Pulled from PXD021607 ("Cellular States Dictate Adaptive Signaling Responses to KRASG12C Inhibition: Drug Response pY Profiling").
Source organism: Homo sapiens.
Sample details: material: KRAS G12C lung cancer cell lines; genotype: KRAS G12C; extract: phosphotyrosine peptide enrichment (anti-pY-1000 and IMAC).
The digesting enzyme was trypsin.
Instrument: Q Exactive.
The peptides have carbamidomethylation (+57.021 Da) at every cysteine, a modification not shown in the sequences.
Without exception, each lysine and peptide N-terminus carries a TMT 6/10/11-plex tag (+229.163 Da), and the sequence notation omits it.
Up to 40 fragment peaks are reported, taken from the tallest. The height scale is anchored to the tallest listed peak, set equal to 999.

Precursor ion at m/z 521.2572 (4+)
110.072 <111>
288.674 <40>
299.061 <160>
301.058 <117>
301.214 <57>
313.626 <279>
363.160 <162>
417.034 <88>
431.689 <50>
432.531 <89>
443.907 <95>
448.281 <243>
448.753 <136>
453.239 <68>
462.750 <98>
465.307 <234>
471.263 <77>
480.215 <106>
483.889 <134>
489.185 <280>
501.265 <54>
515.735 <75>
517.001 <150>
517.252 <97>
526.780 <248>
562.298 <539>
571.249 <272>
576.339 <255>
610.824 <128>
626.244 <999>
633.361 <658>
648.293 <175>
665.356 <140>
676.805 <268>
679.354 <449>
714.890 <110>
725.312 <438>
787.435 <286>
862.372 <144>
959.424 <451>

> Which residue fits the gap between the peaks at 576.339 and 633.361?
gap=57.022; residue=glycine (G); residue mass=57.021

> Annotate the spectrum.
* 110.072 = immonium H
* 313.626 = y4++
* 363.160 = y5++
* 431.689 = y6++
* 432.531 = y10+++
* 453.239 = b11+++
* 462.750 = b7++
* 480.215 = y7++
* 483.889 = y12+++
* 489.185 = y3
* 515.735 = y8++
* 517.001 = parent-NH3++++
* 517.252 = parent-NH3++++ iso1
* 526.780 = b8++
* 562.298 = b9++
* 571.249 = y9-NH3++
* 576.339 = b3
* 610.824 = b10++
* 626.244 = y4
* 633.361 = b4
* 648.293 = y10++
* 676.805 = y11++
* 679.354 = b11++
* 725.312 = y5
* 787.435 = b6
* 862.372 = y6
* 959.424 = y7

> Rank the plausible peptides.
AFQGPGHQAPHVHY(ph)AR
How sure: 99%

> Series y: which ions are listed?
y3, y4, y5, y6, y7, y8, y10, y11 and y12.